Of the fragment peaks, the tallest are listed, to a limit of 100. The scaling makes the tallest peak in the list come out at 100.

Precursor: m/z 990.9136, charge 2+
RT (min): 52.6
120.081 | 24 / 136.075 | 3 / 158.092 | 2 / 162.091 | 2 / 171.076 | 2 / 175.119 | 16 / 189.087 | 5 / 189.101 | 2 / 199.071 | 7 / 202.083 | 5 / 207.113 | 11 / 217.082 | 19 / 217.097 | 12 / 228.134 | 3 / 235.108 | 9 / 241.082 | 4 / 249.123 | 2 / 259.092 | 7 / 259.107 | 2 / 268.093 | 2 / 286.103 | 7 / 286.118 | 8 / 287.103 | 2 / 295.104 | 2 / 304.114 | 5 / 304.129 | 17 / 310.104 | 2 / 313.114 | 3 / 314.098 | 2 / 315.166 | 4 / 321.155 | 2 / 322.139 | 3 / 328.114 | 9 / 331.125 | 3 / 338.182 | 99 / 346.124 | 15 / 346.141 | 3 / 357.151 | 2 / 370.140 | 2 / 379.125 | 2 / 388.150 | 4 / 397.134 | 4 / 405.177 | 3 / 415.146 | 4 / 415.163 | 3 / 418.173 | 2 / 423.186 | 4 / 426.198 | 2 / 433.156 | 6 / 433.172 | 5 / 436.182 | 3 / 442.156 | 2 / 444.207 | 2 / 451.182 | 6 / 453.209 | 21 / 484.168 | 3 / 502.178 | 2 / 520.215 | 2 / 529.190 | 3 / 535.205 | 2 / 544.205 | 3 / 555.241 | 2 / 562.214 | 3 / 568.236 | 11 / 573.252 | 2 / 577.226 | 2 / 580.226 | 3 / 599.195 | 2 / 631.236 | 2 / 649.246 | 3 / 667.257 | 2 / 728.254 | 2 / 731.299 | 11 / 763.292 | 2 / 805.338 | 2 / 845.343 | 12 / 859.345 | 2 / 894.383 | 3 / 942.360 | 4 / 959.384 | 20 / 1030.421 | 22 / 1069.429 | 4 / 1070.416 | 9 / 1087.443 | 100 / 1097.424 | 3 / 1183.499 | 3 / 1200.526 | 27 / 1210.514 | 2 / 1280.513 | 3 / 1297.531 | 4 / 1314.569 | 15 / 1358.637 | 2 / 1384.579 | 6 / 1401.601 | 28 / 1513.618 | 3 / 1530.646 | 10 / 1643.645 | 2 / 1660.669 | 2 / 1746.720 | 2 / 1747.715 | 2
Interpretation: FSSEESNLGANNYDDYR
Confidence: 0.99
Mods: none
Molecular formula: C83H117N23O34
Mass error: -0.3 ppm
Bonds covered: 15 of 16
From protein: Vitronectin (VTN, P04004)
Stretches of unproven order: F1-S2
What each peak is: 120.081 Imm-F | 136.075 Imm-Y | 158.092 y1-NH3 | 175.119 y1 | 189.087 SE-CO internal | 199.071 SE-H2O internal | 202.083 SN internal | 207.113 a2 | 217.082 SE internal | 217.097 b2-H2O | 228.134 NL internal | 235.108 b2 | 241.082 EE-H2O internal | 259.092 EE internal | 286.103 SSE-H2O internal | 304.114 SSE internal | 304.129 b3-H2O | 313.114 ESN-H2O internal | 315.166 SNL internal | 321.155 y2-NH3 | 322.139 b3 | 328.114 SEE-H2O internal | 331.125 ESN internal | 338.182 y2 | 346.124 SEE internal | 357.151 GANN internal | 423.186 a4 | 433.156 SSEE internal | 433.172 b4-H2O | 436.182 y3-NH3 | 444.207 ESNL internal | 451.182 b4 | 453.209 y3 | 562.214 b5-H2O | 568.236 y4 | 580.226 b5 | 649.246 b6-H2O | 667.257 b6 | 731.299 y5 | 763.292 b7-H2O | 845.343 y6 | 894.383 b8 | 942.360 y7-NH3 | 959.384 y7 | 1030.421 y8 | 1069.429 y9-H2O | 1070.416 y9-NH3 | 1087.443 y9 | 1183.499 y10-NH3 | 1200.526 y10 | 1314.569 y11 | 1384.579 y12-NH3 | 1401.601 y12 | 1513.618 y13-NH3 | 1530.646 y13 | 1643.645 b15 | 1746.720 y15 | 1747.715 y15 isotope

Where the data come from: The sample was sourced from Homo sapiens. Conditions of this sample: clinical group: histologically normal; time: adult; material: gallbladder; extract: basic reversed-phase peptide fractionation; method: basic reversed-phase fractionation, LTQ Orbitrap Elite; fraction: 21. Fragmented using HCD.